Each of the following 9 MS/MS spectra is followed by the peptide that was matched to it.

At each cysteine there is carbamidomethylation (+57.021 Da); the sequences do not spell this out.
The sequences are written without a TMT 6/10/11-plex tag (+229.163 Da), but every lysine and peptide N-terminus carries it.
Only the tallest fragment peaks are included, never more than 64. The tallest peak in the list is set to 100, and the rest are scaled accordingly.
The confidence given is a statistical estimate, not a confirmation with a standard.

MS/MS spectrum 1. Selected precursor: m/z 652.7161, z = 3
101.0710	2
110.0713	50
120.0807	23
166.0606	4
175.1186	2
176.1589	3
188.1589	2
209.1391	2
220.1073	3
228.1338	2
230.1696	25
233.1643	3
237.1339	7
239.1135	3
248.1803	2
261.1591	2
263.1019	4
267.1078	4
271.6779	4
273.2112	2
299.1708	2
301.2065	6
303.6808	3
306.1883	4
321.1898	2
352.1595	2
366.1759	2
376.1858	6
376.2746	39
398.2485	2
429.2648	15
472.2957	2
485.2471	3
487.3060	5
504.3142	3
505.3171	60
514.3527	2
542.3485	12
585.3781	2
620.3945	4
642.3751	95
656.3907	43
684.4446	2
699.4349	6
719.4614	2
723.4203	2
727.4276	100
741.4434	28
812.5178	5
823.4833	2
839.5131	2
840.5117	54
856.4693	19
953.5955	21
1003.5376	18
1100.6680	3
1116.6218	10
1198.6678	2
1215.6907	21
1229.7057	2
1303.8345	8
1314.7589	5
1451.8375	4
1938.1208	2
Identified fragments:
  101.07 imm. Q
  110.07 imm. H
  120.08 imm. F
  209.14 internal VH-CO
  228.13 internal LN
  230.17 whole tag
  233.16 internal LF-CO
  237.13 internal VH
  239.11 internal HE-CO
  261.16 internal LF
  263.10 internal FD
  267.11 internal HE
  273.21 a1
  299.17 internal LNA
  301.21 b1
  352.16 internal DVH
  366.18 internal VHE
  376.19 internal LFD
  376.27 y1
  429.26 b2
  487.31 y2-H2O
  505.32 y2
  514.35 a3
  542.35 b3
  642.38 y3
  656.39 b4
  699.43 a5
  727.43 b5
  741.44 y4
  812.52 a6
  823.48 b6-NH3
  840.51 b6
  856.47 y5
  953.60 b7
  1003.54 y6
  1100.67 b8
  1116.62 y7
  1198.67 b9-NH3
  1215.69 b9
  1229.71 y8
  1314.76 b10
ID: AQLNALLFDVHEK
Confidence in the match: 99%

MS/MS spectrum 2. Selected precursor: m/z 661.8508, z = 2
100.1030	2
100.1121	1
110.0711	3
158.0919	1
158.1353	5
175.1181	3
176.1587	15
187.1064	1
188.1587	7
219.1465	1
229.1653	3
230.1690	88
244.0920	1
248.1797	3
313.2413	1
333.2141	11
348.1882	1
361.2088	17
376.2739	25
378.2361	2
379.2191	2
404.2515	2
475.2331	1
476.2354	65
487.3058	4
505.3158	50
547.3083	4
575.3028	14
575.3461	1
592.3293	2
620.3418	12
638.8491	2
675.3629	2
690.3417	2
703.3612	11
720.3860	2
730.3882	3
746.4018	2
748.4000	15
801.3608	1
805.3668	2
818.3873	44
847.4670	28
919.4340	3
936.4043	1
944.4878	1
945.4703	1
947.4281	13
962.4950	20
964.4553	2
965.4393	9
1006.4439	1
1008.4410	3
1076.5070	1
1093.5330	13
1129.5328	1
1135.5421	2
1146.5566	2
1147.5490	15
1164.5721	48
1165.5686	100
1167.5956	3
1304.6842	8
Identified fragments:
  230.17 whole tag
  244.09 internal QD
  333.21 a1
  361.21 b1
  376.27 y1
  476.24 b2
  487.31 y2-H2O
  505.32 y2
  547.31 a3
  575.30 b3
  620.34 y3
  675.36 a4
  703.36 b4
  730.39 y4-H2O
  748.40 y4
  801.36 b5-NH3
  818.39 b5
  847.47 y5
  919.43 a6
  944.49 y6-H2O
  945.47 y6-NH3
  947.43 b6
  962.50 y6
ID: MDVQDEK
Confidence in the match: 99%

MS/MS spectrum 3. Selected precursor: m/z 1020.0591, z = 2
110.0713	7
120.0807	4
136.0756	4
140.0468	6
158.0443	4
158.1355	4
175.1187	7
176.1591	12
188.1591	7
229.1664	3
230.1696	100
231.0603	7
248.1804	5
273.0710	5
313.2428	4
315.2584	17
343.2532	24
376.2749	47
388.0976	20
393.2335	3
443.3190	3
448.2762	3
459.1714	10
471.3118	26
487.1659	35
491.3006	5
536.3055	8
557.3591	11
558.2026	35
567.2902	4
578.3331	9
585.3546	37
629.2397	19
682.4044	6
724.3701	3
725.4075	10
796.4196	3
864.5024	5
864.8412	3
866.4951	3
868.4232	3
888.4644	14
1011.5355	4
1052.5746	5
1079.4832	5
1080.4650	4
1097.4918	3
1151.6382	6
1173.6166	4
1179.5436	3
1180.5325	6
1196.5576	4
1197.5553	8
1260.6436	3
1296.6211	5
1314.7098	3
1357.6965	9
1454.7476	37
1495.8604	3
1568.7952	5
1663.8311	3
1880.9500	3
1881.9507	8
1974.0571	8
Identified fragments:
  120.08 imm. F
  136.08 imm. Y
  230.17 whole tag
  315.26 a1
  343.25 b1
  376.27 y1
  443.32 a2
  471.31 b2
  491.30 y2
  557.36 a3
  567.29 internal PPSWV
  578.33 y3
  585.35 b3
  682.40 b4
  725.41 y4
  866.50 b6
  888.46 y5
  1011.54 precursor-NH3++
  1052.57 b7
  1151.64 b8
  1173.62 y7
  1260.64 y8
  1314.71 b9
  1357.70 y9
  1454.75 y10
  1568.80 y11
  1663.83 b12
ID: IQNPPSWVYFSDK
Confidence in the match: 99%

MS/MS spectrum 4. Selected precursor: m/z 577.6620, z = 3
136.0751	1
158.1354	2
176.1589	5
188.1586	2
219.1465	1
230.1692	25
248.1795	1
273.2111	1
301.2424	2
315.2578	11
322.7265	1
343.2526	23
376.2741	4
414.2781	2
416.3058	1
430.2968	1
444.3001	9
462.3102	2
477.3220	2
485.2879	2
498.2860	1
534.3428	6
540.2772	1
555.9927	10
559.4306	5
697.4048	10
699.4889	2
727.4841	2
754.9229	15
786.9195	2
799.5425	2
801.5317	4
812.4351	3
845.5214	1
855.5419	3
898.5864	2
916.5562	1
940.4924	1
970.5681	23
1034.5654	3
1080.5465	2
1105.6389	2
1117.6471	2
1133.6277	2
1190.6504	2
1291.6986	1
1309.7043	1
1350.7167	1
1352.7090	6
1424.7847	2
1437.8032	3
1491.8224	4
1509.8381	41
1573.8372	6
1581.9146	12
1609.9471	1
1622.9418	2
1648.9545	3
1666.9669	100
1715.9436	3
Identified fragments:
  136.08 imm. Y
  230.17 whole tag
  322.73 b2++
  376.27 y1
  477.32 y2
  534.34 y3
  559.43 a1
  697.40 y4
  727.48 b3-CH4SO
  812.44 y5
  855.54 b4-CH4SO
  940.49 y6
  970.57 b5-CH4SO
  1034.57 b5
  1080.55 y8-CH4SO
  1133.63 b6-CH4SO
  1190.65 b7-CH4SO
  1291.70 b8-CH4SO
ID: KGM(+15.99)QDYGTK
Confidence in the match: 90%

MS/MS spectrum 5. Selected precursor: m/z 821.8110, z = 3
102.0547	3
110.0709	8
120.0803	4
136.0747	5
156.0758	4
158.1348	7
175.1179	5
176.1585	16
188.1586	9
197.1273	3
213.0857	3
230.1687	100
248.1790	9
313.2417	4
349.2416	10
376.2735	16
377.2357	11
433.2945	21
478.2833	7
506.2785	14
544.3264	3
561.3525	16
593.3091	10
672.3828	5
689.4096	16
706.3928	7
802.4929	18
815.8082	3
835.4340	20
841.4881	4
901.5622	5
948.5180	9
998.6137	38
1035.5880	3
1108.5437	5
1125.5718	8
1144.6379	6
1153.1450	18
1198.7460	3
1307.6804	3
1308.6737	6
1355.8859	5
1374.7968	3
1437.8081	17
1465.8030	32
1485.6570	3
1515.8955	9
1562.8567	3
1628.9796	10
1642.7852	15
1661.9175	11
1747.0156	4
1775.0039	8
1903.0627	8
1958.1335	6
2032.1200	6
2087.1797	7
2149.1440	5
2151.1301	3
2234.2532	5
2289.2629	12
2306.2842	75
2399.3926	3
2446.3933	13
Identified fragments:
  102.05 imm. E
  120.08 imm. F
  197.13 internal PV
  230.17 whole tag
  349.24 a1
  376.27 y1
  377.24 b1
  433.29 y2
  478.28 a2
  506.28 b2
  544.33 y3-NH3
  561.35 y3
  593.31 b3
  672.38 y4-NH3
  689.41 y4
  706.39 b4
  802.49 y5
  815.81 precursor-H2O+++
  835.43 b5
  901.56 y6
  948.52 b6
  998.61 y7
  1108.54 b7
  1437.81 a8
  1465.80 b8
  1515.90 y9
  1562.86 b9
  1628.98 y10
  1661.92 b10
  1747.02 a11
  1775.00 b11
  1903.06 b12
  1958.13 y13
  2087.18 y14
ID: FESLELCKPVLQQGK
Confidence in the match: 99%

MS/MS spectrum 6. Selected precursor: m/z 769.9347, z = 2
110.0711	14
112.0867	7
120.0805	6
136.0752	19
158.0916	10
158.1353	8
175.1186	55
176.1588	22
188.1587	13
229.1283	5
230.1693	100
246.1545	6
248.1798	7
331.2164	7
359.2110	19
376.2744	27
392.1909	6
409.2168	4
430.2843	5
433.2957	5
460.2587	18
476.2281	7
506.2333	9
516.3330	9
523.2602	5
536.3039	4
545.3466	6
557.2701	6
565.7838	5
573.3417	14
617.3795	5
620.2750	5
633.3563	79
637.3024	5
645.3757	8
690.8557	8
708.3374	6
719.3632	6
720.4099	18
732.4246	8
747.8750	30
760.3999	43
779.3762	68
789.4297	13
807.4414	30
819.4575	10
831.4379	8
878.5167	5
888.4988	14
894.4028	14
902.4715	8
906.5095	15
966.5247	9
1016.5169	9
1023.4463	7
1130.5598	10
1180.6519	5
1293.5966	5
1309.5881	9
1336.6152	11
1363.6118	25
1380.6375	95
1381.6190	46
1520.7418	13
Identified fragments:
  120.08 imm. F
  230.17 whole tag
  331.22 a1
  359.21 b1
  376.27 y1
  460.26 b2
  536.30 y2
  545.35 a3
  573.34 b3
  633.36 y3
  720.41 b4
  732.42 y4
  789.43 b5-H2O
  807.44 b5
  819.46 y5
  878.52 a6
  888.50 b6-H2O
  906.51 b6
  966.52 y6
  1180.65 y8
ID: ETLFSVPCK
Confidence in the match: 99%

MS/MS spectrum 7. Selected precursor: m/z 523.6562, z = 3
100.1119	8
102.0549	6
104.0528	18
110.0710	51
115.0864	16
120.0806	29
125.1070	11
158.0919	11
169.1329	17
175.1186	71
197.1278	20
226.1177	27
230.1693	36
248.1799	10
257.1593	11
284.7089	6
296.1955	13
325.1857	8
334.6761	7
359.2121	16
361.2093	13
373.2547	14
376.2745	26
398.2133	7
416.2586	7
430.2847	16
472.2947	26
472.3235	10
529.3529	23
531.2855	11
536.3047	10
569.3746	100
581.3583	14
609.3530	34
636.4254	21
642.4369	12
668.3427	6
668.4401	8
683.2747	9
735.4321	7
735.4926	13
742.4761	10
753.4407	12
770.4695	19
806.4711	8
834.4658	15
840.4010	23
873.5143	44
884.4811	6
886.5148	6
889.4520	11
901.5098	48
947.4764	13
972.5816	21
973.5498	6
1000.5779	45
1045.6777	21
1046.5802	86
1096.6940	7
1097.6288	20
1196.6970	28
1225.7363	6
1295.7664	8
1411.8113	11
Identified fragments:
  104.05 imm. M
  158.09 y1-NH3
  175.12 y1
  230.17 whole tag
  257.16 y2-NH3
  296.20 internal VPV
  325.19 y9+++
  373.25 y3
  472.32 y4
  569.37 y5
  668.44 y6
  742.48 a5
  753.44 b5-NH3
  770.47 b5
  873.51 a6
  884.48 b6-NH3
  886.51 y8
  901.51 b6
  972.58 a7
  973.55 y9
  1000.58 b7
  1097.63 b8
  1196.70 b9
  1295.77 b10
ID: RPLSSMVPVVVR
Confidence in the match: 99%

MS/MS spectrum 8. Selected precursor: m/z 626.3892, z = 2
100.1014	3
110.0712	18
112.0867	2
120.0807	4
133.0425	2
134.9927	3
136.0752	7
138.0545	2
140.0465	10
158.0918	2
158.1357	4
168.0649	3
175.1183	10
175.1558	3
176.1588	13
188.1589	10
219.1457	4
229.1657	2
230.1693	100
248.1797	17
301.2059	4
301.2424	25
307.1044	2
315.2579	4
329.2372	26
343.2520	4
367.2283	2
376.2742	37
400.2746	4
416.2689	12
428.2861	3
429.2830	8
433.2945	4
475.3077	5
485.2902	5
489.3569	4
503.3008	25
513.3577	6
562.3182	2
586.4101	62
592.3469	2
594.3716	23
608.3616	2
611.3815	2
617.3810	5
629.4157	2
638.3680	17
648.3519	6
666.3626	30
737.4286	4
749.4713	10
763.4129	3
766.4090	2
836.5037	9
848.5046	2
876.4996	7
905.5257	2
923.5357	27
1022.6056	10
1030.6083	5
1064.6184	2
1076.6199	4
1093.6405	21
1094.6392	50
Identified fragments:
  136.08 imm. Y
  230.17 whole tag
  301.24 a1
  329.24 b1
  376.27 y1
  416.27 b2
  475.31 a3
  485.29 b3-H2O
  489.36 y2
  503.30 b3
  586.41 y3
  617.38 precursor-H2O++
  638.37 a4
  648.35 b4-H2O
  666.36 b4
  749.47 y4
  763.41 b5
  836.50 y5
  848.50 a6
  876.50 b6
  905.53 y6-H2O
  923.54 y6
ID: VSSYPLK
Confidence in the match: 99%

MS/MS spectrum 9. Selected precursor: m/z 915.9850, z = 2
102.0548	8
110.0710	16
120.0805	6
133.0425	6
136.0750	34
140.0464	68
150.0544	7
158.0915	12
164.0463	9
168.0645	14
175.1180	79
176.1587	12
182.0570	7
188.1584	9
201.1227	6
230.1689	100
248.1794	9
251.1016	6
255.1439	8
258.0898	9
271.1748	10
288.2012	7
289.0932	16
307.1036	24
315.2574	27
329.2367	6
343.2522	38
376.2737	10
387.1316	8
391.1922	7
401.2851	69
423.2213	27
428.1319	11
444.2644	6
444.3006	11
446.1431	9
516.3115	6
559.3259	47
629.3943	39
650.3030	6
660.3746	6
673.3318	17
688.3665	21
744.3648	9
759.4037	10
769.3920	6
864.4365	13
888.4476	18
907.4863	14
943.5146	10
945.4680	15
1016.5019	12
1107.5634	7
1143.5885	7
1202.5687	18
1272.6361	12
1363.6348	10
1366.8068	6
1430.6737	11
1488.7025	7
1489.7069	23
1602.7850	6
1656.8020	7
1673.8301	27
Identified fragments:
  102.05 imm. E
  158.09 y1-NH3
  175.12 y1
  230.17 whole tag
  271.17 y2-NH3
  288.20 y2
  315.26 a1
  343.25 b1
  401.29 y3
  444.30 b2
  516.31 y4
  559.33 b3
  629.39 y5
  660.37 a4
  688.37 b4
  759.40 b5
  888.45 b6
  943.51 y9
  945.47 b7
  1016.50 b8
  1143.59 y11
  1202.57 b10
  1272.64 y12
  1430.67 b12
  1488.70 y14
ID: LTDEAEGAADIDLLR
Confidence in the match: 99%

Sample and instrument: Sampled organism(s): Nematostella vectensis. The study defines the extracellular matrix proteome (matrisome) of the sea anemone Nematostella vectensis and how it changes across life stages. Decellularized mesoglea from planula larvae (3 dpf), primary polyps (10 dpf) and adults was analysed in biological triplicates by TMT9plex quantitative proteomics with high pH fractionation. Proteins were subjected to digestion with trypsin. Instrument of acquisition: Q Exactive.